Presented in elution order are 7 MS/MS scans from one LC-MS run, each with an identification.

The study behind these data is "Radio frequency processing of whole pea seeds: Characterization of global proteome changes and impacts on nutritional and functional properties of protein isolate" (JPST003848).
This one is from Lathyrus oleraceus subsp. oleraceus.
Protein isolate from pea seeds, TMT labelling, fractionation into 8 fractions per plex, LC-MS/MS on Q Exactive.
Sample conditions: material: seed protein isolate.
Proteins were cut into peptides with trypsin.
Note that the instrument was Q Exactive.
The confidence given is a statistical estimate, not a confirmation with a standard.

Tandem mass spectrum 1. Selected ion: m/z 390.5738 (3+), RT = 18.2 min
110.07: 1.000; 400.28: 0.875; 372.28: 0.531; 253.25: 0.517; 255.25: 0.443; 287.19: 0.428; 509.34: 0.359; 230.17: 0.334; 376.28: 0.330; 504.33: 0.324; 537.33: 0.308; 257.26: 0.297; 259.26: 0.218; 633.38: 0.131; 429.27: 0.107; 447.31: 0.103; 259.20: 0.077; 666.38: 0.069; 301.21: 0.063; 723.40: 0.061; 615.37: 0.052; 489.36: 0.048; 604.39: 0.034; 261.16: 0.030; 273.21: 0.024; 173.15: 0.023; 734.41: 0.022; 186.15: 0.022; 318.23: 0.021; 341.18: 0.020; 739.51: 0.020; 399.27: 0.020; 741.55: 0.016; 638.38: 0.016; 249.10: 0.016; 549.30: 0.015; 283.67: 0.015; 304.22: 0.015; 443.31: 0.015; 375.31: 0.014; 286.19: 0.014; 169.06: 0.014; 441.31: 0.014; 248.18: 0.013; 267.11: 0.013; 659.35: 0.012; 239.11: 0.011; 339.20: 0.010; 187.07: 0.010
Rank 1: (tmt)-GLHEGAK(tmt) (99%)
Error: +2.2 ppm; Matched intensity: 71%
Explained peaks:
- Imm-H, 110.07
- int EG-H2O, 169.06
- int EG, 187.07
- whole tag, 230.17
- int HE-CO, 239.11
- int HE-H2O, 249.10
- a_1, 259.20
- int HE, 267.11
- b_1, 287.19
- a_2, 372.28
- y_1, 376.28
- b_2, 400.28
- y_2, 447.31
- y_3, 504.33
- a_3, 509.34
- b_3, 537.33
- y_4-H2O, 615.37
- y_4, 633.38
- a_4, 638.38
- b_4, 666.38
- b_5, 723.40

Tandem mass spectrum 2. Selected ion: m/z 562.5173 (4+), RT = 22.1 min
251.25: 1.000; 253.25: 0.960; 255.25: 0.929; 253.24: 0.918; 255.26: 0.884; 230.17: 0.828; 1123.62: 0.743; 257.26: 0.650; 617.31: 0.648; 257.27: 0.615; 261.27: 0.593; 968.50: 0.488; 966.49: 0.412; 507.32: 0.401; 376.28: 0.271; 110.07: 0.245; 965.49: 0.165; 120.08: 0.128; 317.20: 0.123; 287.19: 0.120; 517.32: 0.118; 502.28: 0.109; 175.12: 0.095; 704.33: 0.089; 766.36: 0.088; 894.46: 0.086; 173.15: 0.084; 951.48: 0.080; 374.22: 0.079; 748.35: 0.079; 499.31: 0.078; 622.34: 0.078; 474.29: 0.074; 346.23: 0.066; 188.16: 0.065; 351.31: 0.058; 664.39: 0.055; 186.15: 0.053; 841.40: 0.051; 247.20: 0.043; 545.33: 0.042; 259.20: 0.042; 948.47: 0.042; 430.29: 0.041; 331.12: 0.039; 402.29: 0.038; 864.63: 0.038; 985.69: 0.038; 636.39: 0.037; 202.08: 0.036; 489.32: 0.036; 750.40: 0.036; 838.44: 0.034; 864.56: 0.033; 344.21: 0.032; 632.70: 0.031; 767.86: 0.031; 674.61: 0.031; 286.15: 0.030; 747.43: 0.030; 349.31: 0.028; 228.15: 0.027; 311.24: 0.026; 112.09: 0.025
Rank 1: (tmt)-SISFM(ox)QSNEHHSNEAQR (90%)
Error: +2.8 ppm; Matched intensity: 21%; Protein match: CBM20 domain-containing protein (KIW84_066600, A0A9D4WIK2); Protein positions: 213-229; Taxon: Pisum sativum
Explained peaks:
- Imm-H, 110.07
- Imm-R-NH3, 112.09
- Imm-F, 120.08
- y_1, 175.12
- whole tag, 230.17
- y_2-NH3, 286.15
- b_1, 317.20
- y_3, 374.22
- a_2, 402.29
- b_2, 430.29
- a_3, 489.32
- b_3-H2O, 499.31
- b_3, 517.32
- y_5, 617.31
- a_4, 636.39
- b_4, 664.39
- y_6, 704.33
- b_5-CH4SO, 747.43
- y_7, 841.40

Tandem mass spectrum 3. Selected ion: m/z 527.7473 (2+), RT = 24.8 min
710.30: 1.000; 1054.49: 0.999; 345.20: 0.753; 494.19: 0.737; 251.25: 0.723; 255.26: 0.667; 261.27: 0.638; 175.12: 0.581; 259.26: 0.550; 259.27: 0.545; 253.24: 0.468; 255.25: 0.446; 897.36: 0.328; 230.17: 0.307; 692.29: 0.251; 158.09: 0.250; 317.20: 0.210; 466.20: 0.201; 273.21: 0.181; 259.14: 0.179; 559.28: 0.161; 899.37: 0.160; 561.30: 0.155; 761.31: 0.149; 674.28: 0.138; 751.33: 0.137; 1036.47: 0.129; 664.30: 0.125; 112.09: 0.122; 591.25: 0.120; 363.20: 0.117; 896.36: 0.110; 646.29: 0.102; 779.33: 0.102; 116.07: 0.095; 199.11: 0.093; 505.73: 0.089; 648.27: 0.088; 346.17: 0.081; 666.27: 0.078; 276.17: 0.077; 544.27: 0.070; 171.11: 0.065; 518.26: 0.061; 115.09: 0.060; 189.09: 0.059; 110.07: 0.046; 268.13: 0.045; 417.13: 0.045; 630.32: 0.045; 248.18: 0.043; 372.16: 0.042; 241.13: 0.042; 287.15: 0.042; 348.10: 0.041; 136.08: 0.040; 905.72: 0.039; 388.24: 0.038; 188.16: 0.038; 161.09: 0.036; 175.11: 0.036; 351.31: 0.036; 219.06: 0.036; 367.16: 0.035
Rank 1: [+229.1629]-DC[+45.9877]PTSTR (90%)
Protein match: Uncharacterized protein (KIW84_073946, A0A9D4VQJ5); Protein positions: 201-207; Taxon: Pisum sativum
Explained peaks:
- Imm-R-NH3, 112.09
- y_1-NH3, 158.09
- y_1, 175.12
- whole tag, 230.17
- y_2-NH3, 259.14
- y_2, 276.17
- a_1, 317.20
- b_1, 345.20
- y_3-NH3, 346.17
- int C[+45.9877]PT, 348.10
- y_3, 363.20
- a_2, 466.20
- b_2, 494.19
- y_5-NH3, 544.27
- y_5, 561.30
- b_3, 591.25
- a_4, 664.30
- b_4-H2O, 674.28
- b_4, 692.29
- y_6, 710.30
- a_5, 751.33
- b_5-H2O, 761.31
- b_5, 779.33
- prec, 1054.49

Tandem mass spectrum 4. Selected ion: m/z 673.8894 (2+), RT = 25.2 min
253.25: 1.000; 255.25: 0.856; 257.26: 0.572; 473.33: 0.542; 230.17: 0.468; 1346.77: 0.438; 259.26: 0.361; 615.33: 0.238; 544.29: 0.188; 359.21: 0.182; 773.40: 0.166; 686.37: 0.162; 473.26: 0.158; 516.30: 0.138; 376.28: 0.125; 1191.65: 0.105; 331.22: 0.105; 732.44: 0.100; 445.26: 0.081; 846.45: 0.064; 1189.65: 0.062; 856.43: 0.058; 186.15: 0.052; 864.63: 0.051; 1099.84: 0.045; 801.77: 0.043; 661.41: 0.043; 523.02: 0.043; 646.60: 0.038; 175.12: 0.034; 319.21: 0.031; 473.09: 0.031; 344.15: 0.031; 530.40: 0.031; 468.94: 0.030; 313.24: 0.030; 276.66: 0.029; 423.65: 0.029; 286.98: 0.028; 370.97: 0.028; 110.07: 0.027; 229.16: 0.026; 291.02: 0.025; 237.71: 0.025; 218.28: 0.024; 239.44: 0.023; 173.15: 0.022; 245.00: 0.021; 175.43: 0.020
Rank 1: (tmt)-ENAAASTPK(tmt) (99%)
Error: +2.6 ppm; Matched intensity: 45%; Protein match: Histone H2A.1 (P25470); Protein positions: 130-138; Taxon: Pisum sativum
Explained peaks:
- whole tag, 230.17
- a_1, 331.22
- b_1, 359.21
- y_1, 376.28
- a_2, 445.26
- b_2, 473.26
- y_2, 473.33
- a_3, 516.30
- b_3, 544.29
- b_4, 615.33
- y_4, 661.41
- b_5, 686.37
- y_5, 732.44
- b_6, 773.40
- b_7-H2O, 856.43
- prec, 1346.77

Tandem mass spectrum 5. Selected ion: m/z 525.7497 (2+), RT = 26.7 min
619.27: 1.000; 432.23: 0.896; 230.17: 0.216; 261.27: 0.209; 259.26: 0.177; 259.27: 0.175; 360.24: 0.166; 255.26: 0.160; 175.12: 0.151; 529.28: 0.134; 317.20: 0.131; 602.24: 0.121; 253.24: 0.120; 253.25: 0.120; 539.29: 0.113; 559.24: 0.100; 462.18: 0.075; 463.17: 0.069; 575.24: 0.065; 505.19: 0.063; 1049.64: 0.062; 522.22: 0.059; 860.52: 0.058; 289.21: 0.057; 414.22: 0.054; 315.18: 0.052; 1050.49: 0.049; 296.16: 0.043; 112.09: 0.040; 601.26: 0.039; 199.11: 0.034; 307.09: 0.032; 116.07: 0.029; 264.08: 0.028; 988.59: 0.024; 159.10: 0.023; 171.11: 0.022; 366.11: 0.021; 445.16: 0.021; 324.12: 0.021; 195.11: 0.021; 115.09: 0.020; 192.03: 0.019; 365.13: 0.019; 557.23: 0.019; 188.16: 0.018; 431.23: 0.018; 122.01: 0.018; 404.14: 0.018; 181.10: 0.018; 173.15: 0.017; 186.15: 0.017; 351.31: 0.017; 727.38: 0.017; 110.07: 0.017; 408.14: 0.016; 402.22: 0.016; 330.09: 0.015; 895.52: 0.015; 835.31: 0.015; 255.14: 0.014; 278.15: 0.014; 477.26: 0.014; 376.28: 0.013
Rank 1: [+229.1629]-SDPPTC[+45.9877]R (90%)
Explained peaks:
- Imm-R-NH3, 112.09
- int PT-CO, 171.11
- y_1, 175.12
- int PT-H2O, 181.10
- int PP, 195.11
- int PT, 199.11
- whole tag, 230.17
- int PPT-H2O, 278.15
- a_1, 289.21
- int PPT, 296.16
- y_2-NH3, 307.09
- b_1, 317.20
- y_2, 324.12
- y_3-NH3, 408.14
- b_2-H2O, 414.22
- b_2, 432.23
- int PPTC[+45.9877], 445.16
- y_4-NH3, 505.19
- y_4, 522.22
- b_3, 529.28
- y_5-H2O, 601.26
- y_5-NH3, 602.24
- y_5, 619.27
- b_5, 727.38
- prec, 1050.49

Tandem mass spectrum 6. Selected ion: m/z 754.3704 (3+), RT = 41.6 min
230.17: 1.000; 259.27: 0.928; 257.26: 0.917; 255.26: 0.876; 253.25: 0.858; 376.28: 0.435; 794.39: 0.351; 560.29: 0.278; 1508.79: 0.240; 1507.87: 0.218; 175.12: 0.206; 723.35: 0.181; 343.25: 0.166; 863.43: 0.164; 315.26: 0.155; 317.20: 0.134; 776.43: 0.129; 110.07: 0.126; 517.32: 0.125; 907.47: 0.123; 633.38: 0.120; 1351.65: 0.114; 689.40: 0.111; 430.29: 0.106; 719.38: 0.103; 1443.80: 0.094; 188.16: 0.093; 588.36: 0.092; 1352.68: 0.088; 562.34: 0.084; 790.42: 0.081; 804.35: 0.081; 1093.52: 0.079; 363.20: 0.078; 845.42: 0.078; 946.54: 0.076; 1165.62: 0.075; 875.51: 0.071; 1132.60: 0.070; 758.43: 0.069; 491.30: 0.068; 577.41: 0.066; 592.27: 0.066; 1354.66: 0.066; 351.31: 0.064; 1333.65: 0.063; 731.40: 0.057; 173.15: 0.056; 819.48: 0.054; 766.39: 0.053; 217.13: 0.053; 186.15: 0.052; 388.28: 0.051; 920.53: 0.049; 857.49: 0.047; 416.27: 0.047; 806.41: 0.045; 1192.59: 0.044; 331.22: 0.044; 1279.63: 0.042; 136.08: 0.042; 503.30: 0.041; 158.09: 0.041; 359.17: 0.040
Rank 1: (tmt)-ASGDYAIVISHNPDNDTSR (90%)
Error: -1.3 ppm; Matched intensity: 25%; Protein match: 60S ribosomal protein L8-3 (KIW84_033644, A0A9D4XWB9); Protein positions: 129-147; Taxon: Pisum sativum
Explained peaks:
- Imm-H, 110.07
- Imm-Y, 136.08
- y_1-NH3, 158.09
- y_1, 175.12
- whole tag, 230.17
- y_3, 363.20
- b_4, 560.29
- y_5, 592.27
- b_5, 723.35
- a_6, 766.39
- b_6, 794.39
- y_7, 804.35
- b_7, 907.47
Probable second peptide in the scan: (tmt)-ISSATSVAADK(tmt) (2+), giving y_1 376.28, b_2 430.29, y_2 491.30, b_3 517.32, y_3 562.34, b_4 588.36, y_4 633.38, b_5 689.40, b_6 776.43, y_6 819.48, b_7 875.51, y_7 920.53, b_8 946.54, b_10 1132.60, y_10 1165.62

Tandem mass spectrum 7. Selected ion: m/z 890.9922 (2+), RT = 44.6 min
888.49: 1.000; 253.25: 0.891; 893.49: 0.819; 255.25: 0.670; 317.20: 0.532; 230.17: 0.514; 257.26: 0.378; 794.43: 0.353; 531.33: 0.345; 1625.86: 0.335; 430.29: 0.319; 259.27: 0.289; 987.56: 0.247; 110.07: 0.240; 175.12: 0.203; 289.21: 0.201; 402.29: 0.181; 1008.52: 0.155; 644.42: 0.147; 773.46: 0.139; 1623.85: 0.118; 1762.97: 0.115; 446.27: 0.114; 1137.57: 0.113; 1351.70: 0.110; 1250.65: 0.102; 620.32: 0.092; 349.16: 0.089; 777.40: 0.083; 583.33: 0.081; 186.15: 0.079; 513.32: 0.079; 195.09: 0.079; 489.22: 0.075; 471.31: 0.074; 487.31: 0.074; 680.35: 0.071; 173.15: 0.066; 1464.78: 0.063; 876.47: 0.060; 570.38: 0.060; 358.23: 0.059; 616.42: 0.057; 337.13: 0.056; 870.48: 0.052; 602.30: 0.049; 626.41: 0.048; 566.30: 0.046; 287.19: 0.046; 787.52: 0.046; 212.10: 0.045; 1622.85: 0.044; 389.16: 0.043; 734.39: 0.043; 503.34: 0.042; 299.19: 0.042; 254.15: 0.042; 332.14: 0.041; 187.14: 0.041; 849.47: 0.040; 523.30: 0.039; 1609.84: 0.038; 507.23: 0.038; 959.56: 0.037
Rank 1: (tmt)-SLTLEDVPNHGTIR (99%)
Error: +0.9 ppm; Matched intensity: 64%
Explained peaks:
- Imm-H, 110.07
- y_1, 175.12
- int HG, 195.09
- int PN, 212.10
- whole tag, 230.17
- a_1, 289.21
- b_1, 317.20
- int PNH, 349.16
- a_2, 402.29
- b_2, 430.29
- y_4, 446.27
- a_3, 503.34
- int PNHGT, 507.23
- b_3-H2O, 513.32
- b_3, 531.33
- y_5-NH3, 566.30
- y_5, 583.33
- a_4, 616.42
- int PNHGTI, 620.32
- b_4-H2O, 626.41
- b_4, 644.42
- y_6-NH3, 680.35
- b_5, 773.46
- y_7-NH3, 777.40
- y_7, 794.43
- b_6-H2O, 870.48
- y_8-NH3, 876.47
- b_6, 888.49
- y_8, 893.49
- a_7, 959.56
- b_7, 987.56
- y_9, 1008.52
- y_10, 1137.57
- y_11, 1250.65
- y_12, 1351.70
- y_13, 1464.78